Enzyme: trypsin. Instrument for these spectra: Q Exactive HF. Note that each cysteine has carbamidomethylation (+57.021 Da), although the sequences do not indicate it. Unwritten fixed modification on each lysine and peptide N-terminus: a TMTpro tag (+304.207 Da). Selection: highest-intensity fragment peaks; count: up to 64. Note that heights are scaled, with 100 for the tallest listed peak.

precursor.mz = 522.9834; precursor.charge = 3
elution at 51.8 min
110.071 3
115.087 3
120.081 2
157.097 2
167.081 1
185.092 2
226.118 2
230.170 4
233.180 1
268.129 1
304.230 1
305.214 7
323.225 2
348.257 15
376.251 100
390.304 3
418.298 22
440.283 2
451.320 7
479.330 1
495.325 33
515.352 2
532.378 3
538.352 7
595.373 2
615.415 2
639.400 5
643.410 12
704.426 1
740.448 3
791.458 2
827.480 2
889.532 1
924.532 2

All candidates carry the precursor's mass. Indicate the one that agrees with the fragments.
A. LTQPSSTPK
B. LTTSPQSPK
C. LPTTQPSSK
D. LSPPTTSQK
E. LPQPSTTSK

Option E.

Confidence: secure
Interpreted peaks:
* 305.21 = whole tag
* 390.30 = a1
* 418.30 = b1
* 451.32 = y1
* 515.35 = b2
* 538.35 = y2
* 615.42 = a3
* 639.40 = y3
* 643.41 = b3
* 740.45 = y4
* 924.53 = y6